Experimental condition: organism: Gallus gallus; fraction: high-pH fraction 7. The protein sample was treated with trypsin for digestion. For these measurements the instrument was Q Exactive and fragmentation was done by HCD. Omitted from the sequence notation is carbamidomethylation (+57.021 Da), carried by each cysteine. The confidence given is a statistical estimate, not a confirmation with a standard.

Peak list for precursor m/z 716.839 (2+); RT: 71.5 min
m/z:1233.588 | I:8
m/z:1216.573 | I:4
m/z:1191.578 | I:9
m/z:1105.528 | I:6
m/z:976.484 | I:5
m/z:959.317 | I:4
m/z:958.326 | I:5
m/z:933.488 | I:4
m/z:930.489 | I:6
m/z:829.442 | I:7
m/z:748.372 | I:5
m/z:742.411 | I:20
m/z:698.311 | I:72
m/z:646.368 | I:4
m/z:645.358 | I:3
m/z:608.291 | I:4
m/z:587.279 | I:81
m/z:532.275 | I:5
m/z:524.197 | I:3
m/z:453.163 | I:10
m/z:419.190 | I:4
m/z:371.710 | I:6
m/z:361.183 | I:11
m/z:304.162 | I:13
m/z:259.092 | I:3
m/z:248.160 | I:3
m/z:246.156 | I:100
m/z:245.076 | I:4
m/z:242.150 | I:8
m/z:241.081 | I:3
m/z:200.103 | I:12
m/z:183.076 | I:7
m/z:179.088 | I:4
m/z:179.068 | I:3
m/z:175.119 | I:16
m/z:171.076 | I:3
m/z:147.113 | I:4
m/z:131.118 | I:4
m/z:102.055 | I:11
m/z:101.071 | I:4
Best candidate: AQQEDIEELETK 0.90
Chemical formula: C59H97N15O26; Monoisotopic mass: 1431.6729 Da; Backbone bonds with an ion: 6 of 11; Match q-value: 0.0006; From protein: non-specific serine/threonine protein kinase (WNK1, A0A8V0YF83); Protein positions: 204-215; Species: Gallus gallus; Stretches of unproven order: A1-Q2, D5-I6, E7-E10
Labelled peaks:
m/z:1233.588 | I:8 | annotation:y10
m/z:1216.573 | I:4 | annotation:?
m/z:1191.578 | I:9 | annotation:?
m/z:1105.528 | I:6 | annotation:y9
m/z:976.484 | I:5 | annotation:y8
m/z:959.317 | I:4 | annotation:?
m/z:958.326 | I:5 | annotation:?
m/z:933.488 | I:4 | annotation:?
m/z:930.489 | I:6 | annotation:?
m/z:829.442 | I:7 | annotation:?
m/z:748.372 | I:5 | annotation:y6
m/z:742.411 | I:20 | annotation:?
m/z:698.311 | I:72 | annotation:?
m/z:646.368 | I:4 | annotation:?
m/z:645.358 | I:3 | annotation:?
m/z:608.291 | I:4 | annotation:y10-H2O++
m/z:587.279 | I:81 | annotation:?
m/z:532.275 | I:5 | annotation:?
m/z:524.197 | I:3 | annotation:?
m/z:453.163 | I:10 | annotation:?
m/z:419.190 | I:4 | annotation:?
m/z:371.710 | I:6 | annotation:?
m/z:361.183 | I:11 | annotation:?
m/z:304.162 | I:13 | annotation:?
m/z:259.092 | I:3 | annotation:?
m/z:248.160 | I:3 | annotation:y2
m/z:246.156 | I:100 | annotation:?
m/z:245.076 | I:4 | annotation:?
m/z:242.150 | I:8 | annotation:?
m/z:241.081 | I:3 | annotation:?
m/z:200.103 | I:12 | annotation:b2
m/z:183.076 | I:7 | annotation:b2-NH3
m/z:179.088 | I:4 | annotation:?
m/z:179.068 | I:3 | annotation:?
m/z:175.119 | I:16 | annotation:?
m/z:171.076 | I:3 | annotation:?
m/z:147.113 | I:4 | annotation:y1
m/z:131.118 | I:4 | annotation:?
m/z:102.055 | I:11 | annotation:immonium E
m/z:101.071 | I:4 | annotation:immonium Q
Another precursor seems to contribute: NSCHGSEADEETSPLLDER [z=3] - y1 175.119, y2 304.162, y3 419.190, y4 532.275, y5 645.358, y6 742.411, y7 829.442, y8 930.489, b9 958.326